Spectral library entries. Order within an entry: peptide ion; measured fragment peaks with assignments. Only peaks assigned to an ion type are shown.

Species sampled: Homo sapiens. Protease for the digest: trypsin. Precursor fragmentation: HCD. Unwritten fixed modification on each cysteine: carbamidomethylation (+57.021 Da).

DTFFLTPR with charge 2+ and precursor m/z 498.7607
120.0810 ... 999 [immonium F];
158.0923 ... 24 [y1-NH3];
175.1189 ... 223 [y1];
187.1440 ... 84 [LT-CO internal];
189.0874 ... 191 [a2];
197.1279 ... 26 [LT-H2O internal];
199.0715 ... 102 [b2-H2O];
199.1070 ... 21 [TP internal];
215.1395 ... 22 [LT internal];
217.0821 ... 104 [b2];
255.1454 ... 181 [y2-NH3];
267.1491 ... 205 [FF-CO internal];
272.1716 ... 183 [y2];
295.1445 ... 34 [FF internal];
346.1383 ... 189 [b3-H2O];
356.1922 ... 35 [y3-NH3];
373.2197 ... 238 [y3];
468.2964 ... 173 [y4-H2O];
486.3039 ... 554 [y4];
633.3717 ... 533 [y5];
780.4424 ... 220 [y6]
Confidence in the match: confident

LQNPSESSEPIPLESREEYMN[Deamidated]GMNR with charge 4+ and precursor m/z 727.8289
136.0758 ... 89 [immonium Y];
175.1191 ... 138 [y1];
183.1493 ... 629 [PI-CO internal];
199.0715 ... 199 [SE-H2O internal];
199.1078 ... 57 [EP-CO internal];
211.1440 ... 183 [PI internal];
212.1031 ... 49 [NP internal];
217.0821 ... 58 [SE internal];
225.1229 ... 79 [b2-NH3];
227.1017 ... 68 [EP internal];
242.1499 ... 229 [b2];
243.1109 ... 49 [QN internal];
272.1350 ... 44 [y2-NH3];
296.1241 ... 78 [PSE-H2O internal];
314.1339 ... 78 [PSE internal];
356.1930 ... 138 [b3];
401.1667 ... 113 [PSES internal];
460.1957 ... 70 [y4-NH3];
477.2241 ... 999 [y4];
522.2664 ... 50 [b5-H2O];
576.2576 ... 77 [y14+++];
576.5903 ... 108 [y14+++ isotope];
592.2512 ... 174 [y5];
617.2428 ... 52 [PSESSE internal];
652.2987 ... 57 [b6-NH3];
669.3214 ... 135 [b6];
694.2897 ... 233 [y11++];
723.2927 ... 68 [y6];
739.3308 ... 44 [b7-NH3];
749.8052 ... 63 [y12-H2O++];
758.8110 ... 254 [y12++];
815.3552 ... 123 [y13++];
825.3701 ... 44 [b8-H2O];
843.3877 ... 46 [b8];
855.3718 ... 132 [y14-NH3++];
863.8801 ... 950 [y14++];
886.3554 ... 94 [y7];
954.4150 ... 104 [b9-H2O];
955.4114 ... 114 [b9-H2O isotope];
968.9481 ... 254 [y16++];
969.4496 ... 355 [y16++ isotope];
972.4280 ... 228 [b9]
Confidence in the match: confident

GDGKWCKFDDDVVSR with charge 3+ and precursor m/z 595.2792
120.0819 ... 999 [immonium F];
145.0620 ... 86 [a2];
159.0929 ... 350 [immonium W];
173.0573 ... 296 [b2];
175.1200 ... 249 [y1];
186.1255 ... 551 [GK internal];
262.1521 ... 259 [y2];
340.1633 ... 255 [b4-H2O];
347.1187 ... 106 [WC internal];
361.2216 ... 595 [y3];
460.2907 ... 521 [y4];
526.2413 ... 88 [b5-H2O];
537.9257 ... 299 [y13+++];
538.2636 ... 437 [y13+++ isotope];
540.7687 ... 81 [y9++];
541.2753 ... 93 [y9++ isotope];
544.2524 ... 94 [b5];
547.7438 ... 93 [b9++];
575.3186 ... 530 [y5];
589.2727 ... 107 [precursor-H2O+++];
589.6061 ... 221 [precursor-NH3+++];
620.7874 ... 241 [y10++];
621.2875 ... 276 [y10++ isotope];
690.3473 ... 600 [y6];
704.2855 ... 247 [b6];
713.8254 ... 619 [y11++];
805.3729 ... 831 [y7];
952.4434 ... 618 [y8];
1080.5281 ... 220 [y9]
Confidence in the match: confident